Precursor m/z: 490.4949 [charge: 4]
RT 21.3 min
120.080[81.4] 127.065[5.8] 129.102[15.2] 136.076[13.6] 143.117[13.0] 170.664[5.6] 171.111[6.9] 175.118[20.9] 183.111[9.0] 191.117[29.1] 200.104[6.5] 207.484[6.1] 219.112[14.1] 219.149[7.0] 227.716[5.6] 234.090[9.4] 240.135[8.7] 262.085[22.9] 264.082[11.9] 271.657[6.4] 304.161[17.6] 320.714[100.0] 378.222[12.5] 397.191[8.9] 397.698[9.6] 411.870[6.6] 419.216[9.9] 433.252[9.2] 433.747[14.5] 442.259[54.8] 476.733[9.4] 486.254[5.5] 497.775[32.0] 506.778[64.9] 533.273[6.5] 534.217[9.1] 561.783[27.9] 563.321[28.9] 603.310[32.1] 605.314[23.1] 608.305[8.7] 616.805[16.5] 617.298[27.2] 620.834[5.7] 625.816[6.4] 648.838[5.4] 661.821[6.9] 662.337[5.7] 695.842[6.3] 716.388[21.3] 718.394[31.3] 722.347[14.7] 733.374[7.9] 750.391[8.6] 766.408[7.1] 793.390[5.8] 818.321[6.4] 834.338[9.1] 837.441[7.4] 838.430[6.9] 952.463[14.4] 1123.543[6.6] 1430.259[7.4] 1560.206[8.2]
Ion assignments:
- y5^2+, 320.71
- y8^2+, 506.78
- y7^2+, 442.26
- y8-H2O^2+, 497.78
- y9^2+, 563.32
- y1, 175.12
- y7-NH3^2+, 433.75
- y6^2+, 378.22
- y7-H2O^2+, 433.25
- b7, 834.34
- b4, 534.22
Best match: KM(+15.99)EEEGNLEQDPVLRR 0.90
Mods: oxidation on M2
Elemental formula: C80H135N25O30S
Calculated mass: 1957.9527 Da
Precursor mass error: -1.1 ppm
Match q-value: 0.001
Protein's organism: Caenorhabditis elegans
Measured neutral mass: 1957.950 Da

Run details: The origin of the sample is Caenorhabditis elegans. Sample details: material: embryos; treatment: heat stress (26 °C); extract: GFP-Trap immunoprecipitation. The digestion used trypsin. Fragment spectra were generated by HCD and measured on Orbitrap Exploris 480.